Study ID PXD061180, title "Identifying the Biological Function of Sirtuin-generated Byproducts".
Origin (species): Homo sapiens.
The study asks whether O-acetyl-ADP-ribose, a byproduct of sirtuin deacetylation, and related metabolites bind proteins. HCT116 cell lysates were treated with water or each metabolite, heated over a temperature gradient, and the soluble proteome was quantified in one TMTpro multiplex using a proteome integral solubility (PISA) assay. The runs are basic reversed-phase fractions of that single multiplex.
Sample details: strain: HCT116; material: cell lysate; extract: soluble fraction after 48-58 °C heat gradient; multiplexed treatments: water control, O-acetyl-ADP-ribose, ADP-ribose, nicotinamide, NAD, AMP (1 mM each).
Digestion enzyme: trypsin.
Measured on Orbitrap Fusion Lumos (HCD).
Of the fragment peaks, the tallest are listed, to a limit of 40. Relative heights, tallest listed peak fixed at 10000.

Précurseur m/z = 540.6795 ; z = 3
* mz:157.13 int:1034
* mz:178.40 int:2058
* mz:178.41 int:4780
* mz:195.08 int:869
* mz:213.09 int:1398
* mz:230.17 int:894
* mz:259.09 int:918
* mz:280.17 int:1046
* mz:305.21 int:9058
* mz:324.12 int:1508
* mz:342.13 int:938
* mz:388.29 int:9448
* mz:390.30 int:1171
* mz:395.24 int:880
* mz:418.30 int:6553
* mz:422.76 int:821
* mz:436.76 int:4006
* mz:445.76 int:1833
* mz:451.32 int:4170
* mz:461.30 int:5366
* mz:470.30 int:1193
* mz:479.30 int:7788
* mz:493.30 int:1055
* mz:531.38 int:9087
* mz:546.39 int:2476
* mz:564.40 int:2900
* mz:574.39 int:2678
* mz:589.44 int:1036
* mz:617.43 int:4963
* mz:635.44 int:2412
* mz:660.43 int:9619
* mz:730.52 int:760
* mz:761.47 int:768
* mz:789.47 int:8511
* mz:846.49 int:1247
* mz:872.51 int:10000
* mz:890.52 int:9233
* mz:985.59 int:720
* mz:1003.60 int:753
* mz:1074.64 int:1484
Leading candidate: unidentified
Precursor neutral mass: 1619.017 Da